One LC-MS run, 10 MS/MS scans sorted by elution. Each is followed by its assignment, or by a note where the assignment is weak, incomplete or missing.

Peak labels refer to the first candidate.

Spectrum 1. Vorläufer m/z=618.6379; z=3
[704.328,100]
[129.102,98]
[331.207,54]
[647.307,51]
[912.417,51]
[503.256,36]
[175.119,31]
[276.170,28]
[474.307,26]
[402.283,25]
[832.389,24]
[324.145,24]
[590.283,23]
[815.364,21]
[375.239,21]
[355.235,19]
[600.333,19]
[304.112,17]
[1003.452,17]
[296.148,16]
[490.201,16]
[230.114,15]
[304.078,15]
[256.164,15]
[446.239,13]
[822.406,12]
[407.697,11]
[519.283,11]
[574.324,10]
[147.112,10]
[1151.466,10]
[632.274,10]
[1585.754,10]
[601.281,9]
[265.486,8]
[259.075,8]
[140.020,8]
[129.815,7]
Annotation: 175.12 -> y1, 230.11 -> int. TQ, 276.17 -> b2, 331.21 -> y3, 375.24 -> b3, 407.70 -> y9-H2O++, 446.24 -> y4, 474.31 -> b4, 503.26 -> y5, 590.28 -> y6, 647.31 -> y7, 704.33 -> y8, 815.36 -> y9-NH3, 832.39 -> y9, 1003.45 -> y11
Best match: FKVVTQM[Oxidation]GNQGGSGDGVR selected as M+1 - 0.98

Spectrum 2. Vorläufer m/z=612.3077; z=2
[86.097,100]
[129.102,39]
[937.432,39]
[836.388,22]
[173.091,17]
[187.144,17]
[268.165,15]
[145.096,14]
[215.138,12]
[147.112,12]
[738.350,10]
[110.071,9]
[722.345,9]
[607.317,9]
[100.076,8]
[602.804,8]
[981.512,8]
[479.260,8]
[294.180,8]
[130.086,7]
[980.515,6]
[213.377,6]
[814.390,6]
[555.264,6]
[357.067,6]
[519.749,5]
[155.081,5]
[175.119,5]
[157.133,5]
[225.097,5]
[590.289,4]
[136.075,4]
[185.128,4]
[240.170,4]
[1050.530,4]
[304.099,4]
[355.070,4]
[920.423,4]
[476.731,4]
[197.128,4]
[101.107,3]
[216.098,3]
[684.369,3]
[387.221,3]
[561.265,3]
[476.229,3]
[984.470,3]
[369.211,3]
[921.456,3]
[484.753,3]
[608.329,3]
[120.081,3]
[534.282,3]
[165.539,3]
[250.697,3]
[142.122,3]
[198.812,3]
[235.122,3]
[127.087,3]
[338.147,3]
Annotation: 86.10 -> Imm-L/I, 101.11 -> Imm-K, 120.08 -> Imm-F, 129.10 -> y1-H2O, 130.09 -> y1-NH3, 145.10 -> a2, 147.11 -> y1, 155.08 -> b2-H2O, 173.09 -> b2, 187.14 -> int. TI-CO, 197.13 -> int. TI-H2O, 215.14 -> int. TI, 216.10 -> int. TN, 268.17 -> b3-H2O, 294.18 -> y2, 369.21 -> b4-H2O, 387.22 -> b4, 479.26 -> y4, 590.29 -> y5-NH3, 602.80 -> prec-H2O++, 607.32 -> y5, 722.35 -> y6, 836.39 -> y7, 937.43 -> y8
Best match: ATITNDQGQFK selected as M+1 - 0.99

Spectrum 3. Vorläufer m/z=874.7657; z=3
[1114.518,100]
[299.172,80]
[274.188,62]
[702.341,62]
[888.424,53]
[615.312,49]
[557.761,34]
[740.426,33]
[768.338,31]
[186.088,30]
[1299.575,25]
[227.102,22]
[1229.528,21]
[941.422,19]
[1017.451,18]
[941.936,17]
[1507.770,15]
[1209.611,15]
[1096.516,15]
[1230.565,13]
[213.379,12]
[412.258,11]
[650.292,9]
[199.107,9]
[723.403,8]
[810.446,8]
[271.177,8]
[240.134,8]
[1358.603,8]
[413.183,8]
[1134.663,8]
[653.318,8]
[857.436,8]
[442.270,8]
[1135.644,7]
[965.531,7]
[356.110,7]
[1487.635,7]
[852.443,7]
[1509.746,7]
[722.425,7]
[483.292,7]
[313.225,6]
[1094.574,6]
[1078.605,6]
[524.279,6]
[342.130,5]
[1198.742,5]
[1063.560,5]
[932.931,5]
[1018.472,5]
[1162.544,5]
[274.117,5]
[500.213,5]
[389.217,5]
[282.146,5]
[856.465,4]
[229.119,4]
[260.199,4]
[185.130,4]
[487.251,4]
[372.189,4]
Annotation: 185.13 -> int. AI, 186.09 -> b2, 199.11 -> int. PT, 227.10 -> int. EP, 229.12 -> int. VE, 271.18 -> a3, 274.12 -> int. WS, 274.19 -> y2, 282.15 -> b3-NH3, 299.17 -> b3, 313.23 -> int. IAK, 342.13 -> int. EDP, 372.19 -> y3-NH3, 389.22 -> y3, 412.26 -> b4, 413.18 -> int. PEW, 442.27 -> int. IAKE, 483.29 -> b5, 500.21 -> int. PEWS, 557.76 -> y9++, 615.31 -> y5, 653.32 -> int. PPTVEE, 702.34 -> y6, 722.43 -> b7-H2O, 723.40 -> b7-NH3, 740.43 -> b7, 888.42 -> y7, 932.93 -> y16-NH3++, 941.42 -> y16++, 1017.45 -> y8, 1096.52 -> y9-H2O, 1114.52 -> y9, 1134.66 -> b11, 1209.61 -> y21-H2O++, 1229.53 -> y10, 1358.60 -> y11, 1487.64 -> y12, 1507.77 -> b14
Best match: NAIIAKEPPTVEEDPEWSPEDVR selected as M+1 - 0.99

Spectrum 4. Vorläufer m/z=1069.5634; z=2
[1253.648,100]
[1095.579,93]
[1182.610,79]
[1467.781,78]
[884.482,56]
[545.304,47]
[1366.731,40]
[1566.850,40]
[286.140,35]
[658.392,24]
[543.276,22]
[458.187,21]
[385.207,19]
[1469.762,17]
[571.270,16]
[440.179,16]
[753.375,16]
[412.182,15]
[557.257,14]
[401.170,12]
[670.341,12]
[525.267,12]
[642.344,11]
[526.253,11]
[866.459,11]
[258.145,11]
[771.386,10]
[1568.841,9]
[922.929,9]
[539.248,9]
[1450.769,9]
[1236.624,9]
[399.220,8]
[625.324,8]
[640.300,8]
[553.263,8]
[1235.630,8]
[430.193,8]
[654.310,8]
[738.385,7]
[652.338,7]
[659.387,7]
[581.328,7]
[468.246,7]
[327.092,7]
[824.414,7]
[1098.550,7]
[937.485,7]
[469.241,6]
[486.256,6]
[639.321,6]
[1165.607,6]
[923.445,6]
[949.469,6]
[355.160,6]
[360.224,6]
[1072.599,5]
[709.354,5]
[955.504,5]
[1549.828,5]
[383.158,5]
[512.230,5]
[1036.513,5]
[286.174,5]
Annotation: 258.15 -> a3, 286.14 -> b3, 286.17 -> int. TIA, 360.22 -> y3, 383.16 -> b4-H2O, 385.21 -> int. N[Deamidated]GIV, 401.17 -> b4, 430.19 -> a5, 440.18 -> b5-H2O, 458.19 -> b5, 525.27 -> int. PEIGQ, 543.28 -> a6, 545.30 -> y5, 553.26 -> b6-H2O, 571.27 -> b6, 642.34 -> a7, 652.34 -> b7-H2O, 658.39 -> y6, 670.34 -> b7, 753.38 -> b8-H2O, 771.39 -> b8, 866.46 -> b9-H2O, 884.48 -> b9, 955.50 -> b10, 1095.58 -> y10, 1182.61 -> y11, 1235.63 -> b13-H2O, 1236.62 -> b13-NH3, 1253.65 -> b13, 1366.73 -> y13, 1450.77 -> y14-NH3, 1467.78 -> y14, 1549.83 -> y15-NH3, 1566.85 -> y15
Best match: IGDN[Deamidated]GIVTIASPNPEIGQNVK selected as M+1 - 0.90

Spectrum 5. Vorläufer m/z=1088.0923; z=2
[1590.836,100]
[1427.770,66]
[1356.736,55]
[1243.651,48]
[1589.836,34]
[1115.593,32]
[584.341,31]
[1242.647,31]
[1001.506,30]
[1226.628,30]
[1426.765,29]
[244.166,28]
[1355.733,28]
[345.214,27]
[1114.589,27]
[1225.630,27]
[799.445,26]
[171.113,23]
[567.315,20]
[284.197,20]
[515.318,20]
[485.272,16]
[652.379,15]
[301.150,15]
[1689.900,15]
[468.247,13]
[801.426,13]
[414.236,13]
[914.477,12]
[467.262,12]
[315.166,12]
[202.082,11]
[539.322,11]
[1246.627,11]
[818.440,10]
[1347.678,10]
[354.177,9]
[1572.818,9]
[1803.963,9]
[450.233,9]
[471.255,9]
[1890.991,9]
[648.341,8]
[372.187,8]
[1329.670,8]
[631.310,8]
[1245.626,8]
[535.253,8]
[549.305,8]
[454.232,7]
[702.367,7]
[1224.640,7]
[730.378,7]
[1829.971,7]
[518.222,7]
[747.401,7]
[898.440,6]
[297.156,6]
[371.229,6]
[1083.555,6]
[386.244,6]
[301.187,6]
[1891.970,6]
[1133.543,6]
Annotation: 171.11 -> b2, 202.08 -> int. SN, 244.17 -> y2, 284.20 -> b3, 297.16 -> int. LSN-H2O, 301.15 -> int. SNV, 315.17 -> int. LSN, 345.21 -> y3, 371.23 -> b4, 414.24 -> int. VLSN, 467.26 -> b5-H2O, 468.25 -> b5-NH3, 485.27 -> b5, 515.32 -> y5, 567.32 -> b6-NH3, 584.34 -> b6, 652.38 -> y6, 730.38 -> b7-NH3, 747.40 -> b7, 799.45 -> y7, 818.44 -> b8, 914.48 -> y8, 1001.51 -> y9, 1114.59 -> y10, 1115.59 -> y10 13C, 1224.64 -> y11-H2O, 1225.63 -> y11-NH3, 1226.63 -> y11-NH3 13C, 1242.65 -> y11, 1243.65 -> y11 13C, 1355.73 -> y12, 1356.74 -> y12 13C, 1426.77 -> y13, 1427.77 -> y13 13C, 1572.82 -> y14-NH3, 1589.84 -> y14, 1590.84 -> y14 13C
Best match: AVLSNVYAIQLSDFHGITPK selected as M+2 - 0.99

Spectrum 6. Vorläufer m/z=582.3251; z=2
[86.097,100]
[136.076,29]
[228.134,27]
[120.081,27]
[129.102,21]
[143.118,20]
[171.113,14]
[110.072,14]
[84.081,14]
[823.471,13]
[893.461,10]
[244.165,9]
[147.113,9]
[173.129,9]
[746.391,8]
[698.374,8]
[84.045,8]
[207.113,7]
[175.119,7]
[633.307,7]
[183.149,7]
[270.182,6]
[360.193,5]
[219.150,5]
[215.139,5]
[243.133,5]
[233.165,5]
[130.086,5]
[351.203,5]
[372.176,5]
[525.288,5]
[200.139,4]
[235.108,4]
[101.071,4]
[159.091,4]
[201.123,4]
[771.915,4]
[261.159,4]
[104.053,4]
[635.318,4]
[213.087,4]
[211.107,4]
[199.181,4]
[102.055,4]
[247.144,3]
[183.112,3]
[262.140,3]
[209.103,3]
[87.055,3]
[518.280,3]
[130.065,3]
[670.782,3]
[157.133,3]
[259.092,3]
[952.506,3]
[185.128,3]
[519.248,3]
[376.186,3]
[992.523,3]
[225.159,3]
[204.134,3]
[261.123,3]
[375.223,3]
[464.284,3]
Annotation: 84.08 -> Imm-K-NH3, 86.10 -> Imm-L/I, 120.08 -> Imm-F, 129.10 -> y1-H2O, 130.09 -> y1-NH3, 136.08 -> Imm-Y, 147.11 -> y1, 183.15 -> a2, 244.17 -> y2, 525.29 -> y9++, 952.51 -> y8
Best match: LPDYFGILPK selected as M+1 - 0.30

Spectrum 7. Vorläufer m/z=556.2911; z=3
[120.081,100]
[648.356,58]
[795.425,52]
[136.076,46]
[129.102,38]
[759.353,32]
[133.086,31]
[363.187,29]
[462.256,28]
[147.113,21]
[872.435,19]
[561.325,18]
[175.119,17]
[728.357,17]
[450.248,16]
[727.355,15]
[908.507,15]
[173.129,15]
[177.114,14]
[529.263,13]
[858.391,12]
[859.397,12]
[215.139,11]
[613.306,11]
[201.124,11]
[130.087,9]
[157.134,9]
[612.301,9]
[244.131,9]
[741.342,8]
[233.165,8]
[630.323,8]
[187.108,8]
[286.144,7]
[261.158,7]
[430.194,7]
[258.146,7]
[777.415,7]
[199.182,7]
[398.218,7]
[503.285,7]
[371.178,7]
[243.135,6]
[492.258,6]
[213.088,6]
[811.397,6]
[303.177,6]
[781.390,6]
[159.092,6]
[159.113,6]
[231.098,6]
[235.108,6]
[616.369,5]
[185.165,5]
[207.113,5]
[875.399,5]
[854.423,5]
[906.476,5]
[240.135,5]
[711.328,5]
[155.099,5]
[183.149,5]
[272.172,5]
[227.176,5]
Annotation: 120.08 -> Imm-F, 129.10 -> y1-H2O, 130.09 -> y1-NH3, 147.11 -> y1, 159.11 -> int. SV-CO, 173.13 -> int. VT-CO, 187.11 -> int. SV, 201.12 -> int. VT, 207.11 -> int. FS-CO, 213.09 -> int. TE-H2O, 215.14 -> int. EL-CO, 231.10 -> int. TE, 233.17 -> int. LF-CO, 235.11 -> int. FS, 243.14 -> int. EL, 244.13 -> b2, 258.15 -> y2-H2O, 261.16 -> int. LF, 363.19 -> y3, 371.18 -> b7-H2O++, 398.22 -> y7++, 430.19 -> b4, 462.26 -> y4, 529.26 -> b5, 561.33 -> y5, 612.30 -> b6-H2O, 648.36 -> y6, 741.34 -> b7-H2O, 759.35 -> b7, 777.42 -> y7-H2O, 795.43 -> y7, 854.42 -> b8-H2O, 872.44 -> b8, 908.51 -> y8
Best match: DKN[Deamidated]AVTELFSVVSEK - 0.95

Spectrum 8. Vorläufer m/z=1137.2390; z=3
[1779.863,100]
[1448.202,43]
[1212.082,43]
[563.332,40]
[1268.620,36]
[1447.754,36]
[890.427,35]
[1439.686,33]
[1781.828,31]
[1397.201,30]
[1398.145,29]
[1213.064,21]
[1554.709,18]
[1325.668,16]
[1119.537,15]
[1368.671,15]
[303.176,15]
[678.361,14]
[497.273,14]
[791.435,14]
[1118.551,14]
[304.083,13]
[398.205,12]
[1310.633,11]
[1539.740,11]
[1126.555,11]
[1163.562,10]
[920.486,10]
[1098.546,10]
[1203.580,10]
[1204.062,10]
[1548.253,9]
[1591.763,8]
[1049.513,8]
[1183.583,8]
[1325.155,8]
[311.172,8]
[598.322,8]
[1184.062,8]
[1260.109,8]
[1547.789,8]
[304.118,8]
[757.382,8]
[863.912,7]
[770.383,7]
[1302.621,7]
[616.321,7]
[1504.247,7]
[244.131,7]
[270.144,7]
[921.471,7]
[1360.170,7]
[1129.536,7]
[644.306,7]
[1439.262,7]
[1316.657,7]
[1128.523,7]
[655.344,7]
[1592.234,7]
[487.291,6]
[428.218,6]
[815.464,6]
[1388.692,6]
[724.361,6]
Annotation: 244.13 -> int. KD, 303.18 -> y3, 497.27 -> b6-H2O, 563.33 -> y5, 598.32 -> b7-H2O, 616.32 -> b7, 655.34 -> b8-H2O, 678.36 -> y6, 791.44 -> y7, 890.43 -> y15++, 920.49 -> y8, 1049.51 -> y9, 1126.56 -> y20++, 1163.56 -> y10, 1183.58 -> y21++, 1203.58 -> y22-NH3++, 1212.08 -> y22++, 1260.11 -> y23-NH3++, 1268.62 -> y23++, 1310.63 -> y11, 1316.66 -> y24-NH3++, 1325.16 -> y24++, 1360.17 -> y25-NH3++, 1368.67 -> y25++, 1388.69 -> y26-NH3++, 1397.20 -> y26++, 1439.69 -> y12, 1504.25 -> y28++, 1547.79 -> y29++, 1554.71 -> y13, 1779.86 -> y15
Best match: AGVSSLTGSLLGNGSTNIPKDEFNEEIDFLGAR selected as M+1 - 0.99

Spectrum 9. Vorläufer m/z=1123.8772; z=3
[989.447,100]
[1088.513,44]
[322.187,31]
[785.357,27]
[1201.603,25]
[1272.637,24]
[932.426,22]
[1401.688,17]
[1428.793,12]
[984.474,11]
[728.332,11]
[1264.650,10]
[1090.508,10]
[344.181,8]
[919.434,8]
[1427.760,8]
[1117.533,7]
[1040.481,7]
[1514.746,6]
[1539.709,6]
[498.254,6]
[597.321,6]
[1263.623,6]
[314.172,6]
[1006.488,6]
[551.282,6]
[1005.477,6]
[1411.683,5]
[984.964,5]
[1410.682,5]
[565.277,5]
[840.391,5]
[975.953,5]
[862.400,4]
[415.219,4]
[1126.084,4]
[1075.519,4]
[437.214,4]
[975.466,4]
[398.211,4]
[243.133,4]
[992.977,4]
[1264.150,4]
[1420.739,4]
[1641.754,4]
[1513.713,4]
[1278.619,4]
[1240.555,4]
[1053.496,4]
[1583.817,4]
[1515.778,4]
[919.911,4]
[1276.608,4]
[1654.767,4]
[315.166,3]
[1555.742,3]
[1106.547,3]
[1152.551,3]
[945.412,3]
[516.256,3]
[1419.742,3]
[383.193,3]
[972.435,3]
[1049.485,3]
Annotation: 243.13 -> int. IE, 314.17 -> int. IEA, 315.17 -> int. TVN, 322.19 -> y2, 344.18 -> b3, 415.22 -> b4, 437.21 -> y3, 498.25 -> b5-H2O, 565.28 -> y4, 597.32 -> b6-H2O, 728.33 -> y5, 785.36 -> y6, 862.40 -> b15-H2O++, 919.91 -> b16-NH3++, 932.43 -> y7, 975.95 -> b17-H2O++, 984.96 -> b17++, 989.45 -> y8, 1006.49 -> b9, 1040.48 -> b18-H2O++, 1049.49 -> b18++, 1088.51 -> y9, 1201.60 -> y10, 1263.62 -> b11, 1272.64 -> y11, 1401.69 -> y12, 1410.68 -> b12, 1411.68 -> b12 13C, 1513.71 -> y26++, 1654.77 -> b14
Best match: TIEATVNYNKEFEN[Deamidated]SNLEALVGFGYQDFR - 0.50 / TIEATVNYNKEFENSNLEALVGFGYQDFR selected as M+1 - 0.25 / TIEATVNYNKEFENSN[Deamidated]LEALVGFGYQDFR - 0.10

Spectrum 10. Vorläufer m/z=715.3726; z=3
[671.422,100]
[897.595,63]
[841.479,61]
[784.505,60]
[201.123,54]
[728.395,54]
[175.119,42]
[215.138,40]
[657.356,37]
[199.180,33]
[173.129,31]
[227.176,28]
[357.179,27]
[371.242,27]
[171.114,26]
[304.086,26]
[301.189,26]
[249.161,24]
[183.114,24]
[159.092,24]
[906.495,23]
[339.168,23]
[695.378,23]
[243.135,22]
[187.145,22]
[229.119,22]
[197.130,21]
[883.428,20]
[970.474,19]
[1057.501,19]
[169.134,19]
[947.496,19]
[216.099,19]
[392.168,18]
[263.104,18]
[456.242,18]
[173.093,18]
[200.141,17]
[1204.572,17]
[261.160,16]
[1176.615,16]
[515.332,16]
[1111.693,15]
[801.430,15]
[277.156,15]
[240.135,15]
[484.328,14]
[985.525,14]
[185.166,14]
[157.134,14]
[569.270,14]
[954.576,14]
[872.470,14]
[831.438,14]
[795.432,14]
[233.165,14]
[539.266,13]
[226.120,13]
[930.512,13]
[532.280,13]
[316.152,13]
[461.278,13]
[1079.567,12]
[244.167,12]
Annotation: 215.14 -> a2, 243.14 -> b2, 244.17 -> y2, 301.19 -> y3, 339.17 -> b3-H2O, 357.18 -> b3, 657.36 -> y6, 728.40 -> y7, 841.48 -> y8, 954.58 -> y9
Best match: ELNAELDTNTSILADLQGPK selected as M+2 - 0.90

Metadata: Sample source (organism): Maribacter sp. MAR_2009_72. The study asks how particle-associated Maribacter strains degrade laminarin without a canonical polysaccharide utilization locus. Maribacter sp. MAR_2009_72 was grown on limiting casamino acids alone or with added laminarin, glucose or galactose, in triplicate cultures, and whole-cell proteomes were compared. Proteins were cut into peptides with trypsin. These are HCD spectra acquired on Q Exactive HF.